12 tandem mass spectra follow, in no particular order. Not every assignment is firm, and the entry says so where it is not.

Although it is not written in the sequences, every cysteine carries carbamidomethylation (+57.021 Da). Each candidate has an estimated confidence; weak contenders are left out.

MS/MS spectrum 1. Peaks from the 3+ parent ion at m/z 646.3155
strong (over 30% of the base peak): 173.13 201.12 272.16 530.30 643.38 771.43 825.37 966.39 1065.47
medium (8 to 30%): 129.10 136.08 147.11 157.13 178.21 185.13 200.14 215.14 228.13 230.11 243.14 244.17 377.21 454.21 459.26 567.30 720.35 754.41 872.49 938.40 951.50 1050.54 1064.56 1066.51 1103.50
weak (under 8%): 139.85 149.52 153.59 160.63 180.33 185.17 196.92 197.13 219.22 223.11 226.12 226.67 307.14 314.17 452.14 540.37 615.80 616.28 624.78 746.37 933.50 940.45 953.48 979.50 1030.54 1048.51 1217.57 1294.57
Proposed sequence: GTLCGHN(-17.03)GWVTQIATNPK - 65%
What each peak is:
530.30: y5
272.16: b3
643.38: y6
771.43: y7
1065.47: b10
966.39: b9
872.49: y8
938.40: a9
129.10: y1-H2O
244.17: y2
147.11: y1
459.26: y4
754.41: y7-NH3
377.21: y7-H2O^2
1294.57: b12
452.14: int CGHN(-17.03)
940.45: y17^2

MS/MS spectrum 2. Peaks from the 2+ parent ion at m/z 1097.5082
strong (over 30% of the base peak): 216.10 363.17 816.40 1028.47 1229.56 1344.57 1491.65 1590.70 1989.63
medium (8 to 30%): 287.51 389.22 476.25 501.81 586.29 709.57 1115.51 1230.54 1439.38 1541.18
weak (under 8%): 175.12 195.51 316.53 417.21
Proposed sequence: SQFLQVFNN(+0.98)SPDETTFYR - 50% / SQFLQVFN(+0.98)NSPDETTFYR - 50%
The site of the modification is ambiguous.
What each peak is (first sequence):
1491.65: y12
1344.57: y11
216.10: b2
1590.70: y13
363.17: b3
1028.47: y8
816.40: y6
1230.54: y10
389.22: int QFL
1115.51: y9
476.25: b4
586.29: y4
175.12: y1

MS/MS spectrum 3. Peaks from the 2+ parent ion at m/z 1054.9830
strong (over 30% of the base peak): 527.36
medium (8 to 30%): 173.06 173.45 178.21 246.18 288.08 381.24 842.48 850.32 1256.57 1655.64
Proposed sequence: (+43.01)-EDIGDNYASCVWEPAIVK - 40%
What each peak is:
527.36: y5
288.08: b2
246.18: y2
842.48: y7
850.32: b7
173.06: b1

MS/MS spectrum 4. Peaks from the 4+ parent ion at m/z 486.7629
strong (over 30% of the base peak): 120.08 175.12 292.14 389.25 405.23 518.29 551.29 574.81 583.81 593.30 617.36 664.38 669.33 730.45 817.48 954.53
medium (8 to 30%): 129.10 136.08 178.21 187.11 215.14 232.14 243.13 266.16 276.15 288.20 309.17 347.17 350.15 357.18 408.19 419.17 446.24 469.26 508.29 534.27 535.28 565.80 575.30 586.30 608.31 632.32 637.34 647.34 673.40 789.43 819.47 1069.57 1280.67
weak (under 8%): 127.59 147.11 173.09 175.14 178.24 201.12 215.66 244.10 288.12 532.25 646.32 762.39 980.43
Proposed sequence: (+43.01)-KHLEINPDHSIVETLR - 85%
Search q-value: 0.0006
What each peak is:
817.48: y7
954.53: y8
518.29: y4
551.29: b4
583.81: y10^2
617.36: y5
389.25: y3
175.12: y1
292.14: b2-NH3
730.45: y6
574.81: y10-H2O^2
664.38: b5
405.23: b3-NH3
535.28: y9^2
1280.67: y11
534.27: b4-NH3
575.30: y10-NH3^2
1069.57: y9
215.14: int TL
632.32: y11-NH3^2
309.17: b2
350.15: int PDH
243.13: int LE
276.15: b4^2
469.26: y8-NH3^2
288.20: y2
201.12: int SI

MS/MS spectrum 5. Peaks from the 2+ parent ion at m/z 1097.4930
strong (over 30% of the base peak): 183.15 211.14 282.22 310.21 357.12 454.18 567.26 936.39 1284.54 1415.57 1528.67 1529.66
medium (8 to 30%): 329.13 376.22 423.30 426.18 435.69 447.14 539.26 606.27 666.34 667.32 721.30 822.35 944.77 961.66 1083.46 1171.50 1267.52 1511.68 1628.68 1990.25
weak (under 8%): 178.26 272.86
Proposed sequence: CN(-17.03)VPLVLMNSFNTDDDTQK - 75%
What each peak is:
1415.57: y12
454.18: b4
567.26: b5
310.21: int VPL
183.15: int PL-CO
1284.54: y11
211.14: int PL
1528.67: y13
357.12: b3
936.39: y8
426.18: a4
666.34: b6
329.13: a3
822.35: y7
606.27: y5
423.30: int PLVL
1083.46: y9
1267.52: y11-NH3
721.30: y6
447.14: int TDDD
376.22: y3

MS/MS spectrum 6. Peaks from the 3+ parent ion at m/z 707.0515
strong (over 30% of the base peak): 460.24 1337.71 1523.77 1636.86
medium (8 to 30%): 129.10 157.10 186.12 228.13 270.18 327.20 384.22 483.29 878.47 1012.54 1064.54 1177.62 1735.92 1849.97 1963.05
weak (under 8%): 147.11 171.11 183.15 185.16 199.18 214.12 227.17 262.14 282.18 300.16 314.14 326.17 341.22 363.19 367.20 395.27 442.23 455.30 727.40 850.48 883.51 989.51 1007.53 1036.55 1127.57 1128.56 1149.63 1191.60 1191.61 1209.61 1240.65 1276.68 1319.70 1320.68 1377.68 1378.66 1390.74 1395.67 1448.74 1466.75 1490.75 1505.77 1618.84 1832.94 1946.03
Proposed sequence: (+43.01)-IINVIGEPIDERGPIPTDK - 85%
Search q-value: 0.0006
What each peak is:
1337.71: y12
1523.77: y14
1636.86: y15
460.24: y4
129.10: a1
384.22: b3
1012.54: y9
157.10: b1
270.18: b2
228.13: int IN
1849.97: y17
483.29: b4
1735.92: y16
327.20: int INV
186.12: int NV-CO
1963.05: y18
214.12: int NV
1319.70: y12-H2O
262.14: y2
442.23: y4-H2O
1127.57: y10
1466.75: y13
1505.77: y14-H2O
1448.74: y13-H2O
147.11: y1
1240.65: y11
314.14: int PTD
1618.84: y15-H2O
1832.94: y17-NH3
171.11: int IG
326.17: int PID
1320.68: y12-NH3
300.16: int IGE
883.51: y8
363.19: y3
727.40: y7
367.20: b3-NH3
1946.03: y18-NH3
455.30: a4

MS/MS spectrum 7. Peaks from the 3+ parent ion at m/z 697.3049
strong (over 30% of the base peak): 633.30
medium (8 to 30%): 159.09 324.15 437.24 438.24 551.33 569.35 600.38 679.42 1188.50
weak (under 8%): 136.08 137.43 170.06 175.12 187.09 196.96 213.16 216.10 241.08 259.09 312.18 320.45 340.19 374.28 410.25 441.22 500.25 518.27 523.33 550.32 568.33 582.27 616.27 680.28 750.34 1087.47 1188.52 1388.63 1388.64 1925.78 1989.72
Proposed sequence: EEWEQSITNWW(+31.99)QEHR - 20% / EEWEQSITNW(+31.99)WQEHR - 20%
The site of the modification is ambiguous.
What each peak is (first sequence):
159.09: imm W
1188.52: y8
1388.63: y10
312.18: y2
175.12: y1
441.22: y3
750.34: y11-NH3^2
1087.47: y7
259.09: b2
241.08: b2-H2O

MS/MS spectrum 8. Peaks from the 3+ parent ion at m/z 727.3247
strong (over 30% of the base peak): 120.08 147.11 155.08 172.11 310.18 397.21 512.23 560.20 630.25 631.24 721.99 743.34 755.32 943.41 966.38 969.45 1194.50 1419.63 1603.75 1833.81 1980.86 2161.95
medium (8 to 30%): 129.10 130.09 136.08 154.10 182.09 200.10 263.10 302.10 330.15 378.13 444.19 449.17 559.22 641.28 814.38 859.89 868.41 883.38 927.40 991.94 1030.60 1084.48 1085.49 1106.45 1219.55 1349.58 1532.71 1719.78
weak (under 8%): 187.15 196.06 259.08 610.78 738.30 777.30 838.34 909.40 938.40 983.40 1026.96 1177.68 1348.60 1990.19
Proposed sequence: QAFDDAIAELDTLNEDSYK and a sodium ion in place of a proton (+21.982 Da), position not fixed by the fragments - 90%
What each peak is:
120.08: imm F
755.32: y6
1419.63: y12
1980.86: y17
1833.81: y16
969.45: y8
397.21: y3
966.38: b9-NH3
1603.75: y14
630.25: b6-H2O
147.11: y1
560.20: b5-NH3
1194.50: b11-NH3
310.18: y2
512.23: y4
631.24: b6-NH3
743.34: b7-H2O
172.11: a2
378.13: int FDD
449.17: int AFDD
641.28: y5
1084.48: y9
136.08: imm Y
814.38: b8-H2O
182.09: b2-H2O
200.10: b2
559.22: b5-H2O
868.41: y7
130.09: y1-NH3
1532.71: y13
444.19: b4-H2O
859.89: y15^2
129.10: y1-H2O
302.10: int DDA
330.15: b3-NH3
263.10: int FD
1348.60: y11
983.40: b9
738.30: y6-NH3

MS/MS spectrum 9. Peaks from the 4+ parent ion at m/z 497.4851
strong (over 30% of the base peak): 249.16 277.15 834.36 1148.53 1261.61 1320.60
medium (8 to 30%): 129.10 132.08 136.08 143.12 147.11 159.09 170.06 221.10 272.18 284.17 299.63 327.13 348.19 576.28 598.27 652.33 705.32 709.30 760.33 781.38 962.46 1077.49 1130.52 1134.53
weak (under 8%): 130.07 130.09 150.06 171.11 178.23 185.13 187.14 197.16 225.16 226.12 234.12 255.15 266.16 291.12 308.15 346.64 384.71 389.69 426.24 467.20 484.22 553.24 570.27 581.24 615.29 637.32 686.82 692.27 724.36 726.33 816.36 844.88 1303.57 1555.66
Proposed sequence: WLD(-18.01)SNQLADKEEYEHK - 55% / WLDS(-18.01)NQLADKEEYEHK - 30%
The site of the modification is ambiguous.
What each peak is (first sequence):
1148.53: y9
1261.61: y10
834.36: y6
962.46: y7
159.09: imm W
1077.49: y8
129.10: y1-H2O
1130.52: y9-H2O
284.17: y2
136.08: imm Y
705.32: y5
709.30: b6-NH3
147.11: y1
598.27: b5
576.28: y4
272.18: a2
816.36: y6-H2O
570.27: a5
726.33: b6
266.16: y2-H2O
130.09: y1-NH3
484.22: b4
686.82: y11-NH3^2
185.13: int LA
581.24: b5-NH3

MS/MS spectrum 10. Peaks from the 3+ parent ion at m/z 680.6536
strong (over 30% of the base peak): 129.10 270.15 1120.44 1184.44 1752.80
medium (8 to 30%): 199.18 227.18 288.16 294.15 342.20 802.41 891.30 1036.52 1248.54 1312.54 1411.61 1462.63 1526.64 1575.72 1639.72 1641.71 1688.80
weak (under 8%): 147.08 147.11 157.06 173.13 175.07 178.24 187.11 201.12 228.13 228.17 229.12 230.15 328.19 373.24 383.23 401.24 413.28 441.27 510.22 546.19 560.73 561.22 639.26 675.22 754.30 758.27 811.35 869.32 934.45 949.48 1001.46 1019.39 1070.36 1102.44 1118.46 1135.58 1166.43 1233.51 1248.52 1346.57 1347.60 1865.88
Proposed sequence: SSIILDVKPW(+31.99)DDETDM(+15.99)K - 45% / SSILLDVKPW(+31.99)DDETDM(+15.99)K - 45%
The I/L forms fit the peaks equally well.
What each peak is (first sequence):
1184.44: y9
1120.44: y9-CH4SO
270.15: b3-H2O
129.10: y1-H2O
1752.80: y14
1312.54: y10
1639.72: y13
1411.61: y11
288.16: b3
1688.80: y14-CH4SO
1526.64: y12
342.20: int ILD
1575.72: y13-CH4SO
294.15: y2
199.18: int II-CO
227.18: int II
1462.63: y12-CH4SO
1248.54: y10-CH4SO
175.07: b2
1166.43: y9-H2O
1347.60: y11-CH4SO
228.17: int VK
401.24: b4
230.15: y2-CH4SO
639.26: y5
229.12: int LD
147.08: a2
1865.88: y15
328.19: int LDV
754.30: y6
546.19: int PW(+31.99)DD
201.12: int SI
510.22: y4
383.23: b4-H2O
441.27: int ILDV
147.11: y1
869.32: y7
173.13: int SI-CO
373.24: a4
157.06: b2-H2O
1070.36: y8-NH3

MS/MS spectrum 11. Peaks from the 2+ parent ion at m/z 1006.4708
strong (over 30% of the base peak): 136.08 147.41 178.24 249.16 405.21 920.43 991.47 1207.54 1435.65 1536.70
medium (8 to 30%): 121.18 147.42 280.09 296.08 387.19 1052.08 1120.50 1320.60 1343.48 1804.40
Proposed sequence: YIQATDLSEASQ(+0.98)EAVEEK - 85%
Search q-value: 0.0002
What each peak is:
249.16: a2
1207.54: y11
991.47: y9
405.21: b3
1435.65: y13
136.08: imm Y
1536.70: y14
920.43: y8
1320.60: y12
1120.50: y10
387.19: y3-H2O

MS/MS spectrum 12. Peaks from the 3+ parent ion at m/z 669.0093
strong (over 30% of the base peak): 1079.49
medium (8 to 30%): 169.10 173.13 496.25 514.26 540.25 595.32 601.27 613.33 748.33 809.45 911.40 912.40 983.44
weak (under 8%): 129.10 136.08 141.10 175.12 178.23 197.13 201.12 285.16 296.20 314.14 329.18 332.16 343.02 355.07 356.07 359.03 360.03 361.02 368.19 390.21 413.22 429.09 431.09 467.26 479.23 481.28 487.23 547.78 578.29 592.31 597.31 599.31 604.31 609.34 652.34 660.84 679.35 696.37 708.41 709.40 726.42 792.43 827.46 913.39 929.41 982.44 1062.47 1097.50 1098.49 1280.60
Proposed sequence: none found

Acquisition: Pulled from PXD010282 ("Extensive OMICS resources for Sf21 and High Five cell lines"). Species listed for the study: Spodoptera frugiperda and Trichoplusia ni. Cleaved with trypsin. Fragment m/z values are singly charged equivalents where a charge could be assigned, and as recorded otherwise.